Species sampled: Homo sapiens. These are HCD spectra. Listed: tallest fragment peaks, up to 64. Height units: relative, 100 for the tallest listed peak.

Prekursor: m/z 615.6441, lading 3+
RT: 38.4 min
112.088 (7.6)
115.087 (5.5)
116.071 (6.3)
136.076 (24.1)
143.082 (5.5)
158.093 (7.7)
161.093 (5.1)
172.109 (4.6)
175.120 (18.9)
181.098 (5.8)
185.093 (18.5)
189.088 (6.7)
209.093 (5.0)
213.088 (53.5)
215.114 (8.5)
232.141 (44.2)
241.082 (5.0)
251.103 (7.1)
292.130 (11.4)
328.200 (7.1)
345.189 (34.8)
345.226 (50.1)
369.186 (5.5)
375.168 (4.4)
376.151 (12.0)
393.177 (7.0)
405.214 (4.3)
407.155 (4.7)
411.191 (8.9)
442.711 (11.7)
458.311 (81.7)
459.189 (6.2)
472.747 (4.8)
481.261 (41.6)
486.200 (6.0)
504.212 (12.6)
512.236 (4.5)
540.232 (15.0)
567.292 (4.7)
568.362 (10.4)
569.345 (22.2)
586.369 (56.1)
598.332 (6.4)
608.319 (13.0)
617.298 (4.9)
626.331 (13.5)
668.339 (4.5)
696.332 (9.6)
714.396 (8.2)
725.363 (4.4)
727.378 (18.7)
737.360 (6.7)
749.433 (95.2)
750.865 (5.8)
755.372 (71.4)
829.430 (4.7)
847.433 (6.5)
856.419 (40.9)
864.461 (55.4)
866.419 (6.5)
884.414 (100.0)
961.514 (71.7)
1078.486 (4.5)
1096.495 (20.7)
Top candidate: STRPPSEEPDYQLLGR
Estimated confidence: confident
Competing matches: nothing close
Modified residues: none
Theoretical neutral mass: 1843.9064 Da
Error: +2.2 ppm
Intensity explained: 89%
Protein: Inhibitory synaptic factor 2A (INSYN2A, Q6ZSG2)
Taxon: Homo sapiens
Measured neutral mass: 1843.910 Da
Residues the ladder does not order: S1-T2, P4-S6
What each peak is:
112.088 (7.6) imm. R-NH3
115.087 (5.5) ?
116.071 (6.3) ?
136.076 (24.1) imm. Y
143.082 (5.5) ?
158.093 (7.7) y(1)-NH3
161.093 (5.1) a(2)
172.109 (4.6) ?
175.120 (18.9) y(1)
181.098 (5.8) ?
185.093 (18.5) int PS
189.088 (6.7) b(2)
209.093 (5.0) ?
213.088 (53.5) int PD
215.114 (8.5) y(2)-NH3
232.141 (44.2) y(2)
241.082 (5.0) ?
251.103 (7.1) ?
292.130 (11.4) int YQ
328.200 (7.1) y(3)-NH3
345.189 (34.8) b(3)
345.226 (50.1) y(3)
369.186 (5.5) b(7)-H2O²⁺
375.168 (4.4) ?
376.151 (12.0) int PDY
393.177 (7.0) ?
405.214 (4.3) int YQL
407.155 (4.7) int DYQ
411.191 (8.9) int PPSE
442.711 (11.7) b(8)²⁺
458.311 (81.7) y(4)
459.189 (6.2) ?
472.747 (4.8) y(8)-NH3²⁺
481.261 (41.6) y(8)²⁺
486.200 (6.0) ?
504.212 (12.6) int PDYQ
512.236 (4.5) ?
540.232 (15.0) b(10)-NH3²⁺
567.292 (4.7) ?
568.362 (10.4) ?
569.345 (22.2) y(5)-NH3
586.369 (56.1) y(5)
598.332 (6.4) a(6)
608.319 (13.0) b(6)-H2O
617.298 (4.9) int PDYQL
626.331 (13.5) b(6)
668.339 (4.5) ?
696.332 (9.6) ?
714.396 (8.2) ?
725.363 (4.4) ?
727.378 (18.7) a(7)
737.360 (6.7) b(7)-H2O
749.433 (95.2) y(6)
750.865 (5.8) ?
755.372 (71.4) b(7)
829.430 (4.7) ?
847.433 (6.5) y(7)-NH3
856.419 (40.9) a(8)
864.461 (55.4) y(7)
866.419 (6.5) ?
884.414 (100.0) b(8)
961.514 (71.7) y(8)
1078.486 (4.5) b(10)-H2O
1096.495 (20.7) b(10)